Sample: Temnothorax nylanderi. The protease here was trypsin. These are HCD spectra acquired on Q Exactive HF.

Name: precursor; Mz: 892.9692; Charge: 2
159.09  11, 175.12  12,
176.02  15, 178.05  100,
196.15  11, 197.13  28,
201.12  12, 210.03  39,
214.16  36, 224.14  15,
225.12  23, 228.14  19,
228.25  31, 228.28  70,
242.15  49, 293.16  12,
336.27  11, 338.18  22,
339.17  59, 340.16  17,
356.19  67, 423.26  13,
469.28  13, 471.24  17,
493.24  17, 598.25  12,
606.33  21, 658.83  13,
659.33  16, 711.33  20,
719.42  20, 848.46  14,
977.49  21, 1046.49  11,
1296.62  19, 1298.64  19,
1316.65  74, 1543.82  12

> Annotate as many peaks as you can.
a2 at 214.16, b2-H2O at 224.14, b2-NH3 at 225.12, int(LN) at 228.14, b2 at 242.15, b3-H2O at 338.18, b3-NH3 at 339.17, int(PNQ) at 340.16, b3 at 356.19, b4 at 469.28, y4 at 493.24, int(PNQEE) at 598.25, y5 at 606.33, y11^2 at 658.83, y11^2 isotope at 659.33, int(PNQEEL) at 711.33, y6 at 719.42, y7 at 848.46, y8 at 977.49, y11-H2O at 1298.64, y11 at 1316.65

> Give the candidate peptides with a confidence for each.
1) QLNLPNQEELINTMK 99%

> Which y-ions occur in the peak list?
y4, y5, y6, y7, y8 and y11.

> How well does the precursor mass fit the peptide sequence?
The calculated m/z is 892.9642, so the error is +5.6 ppm.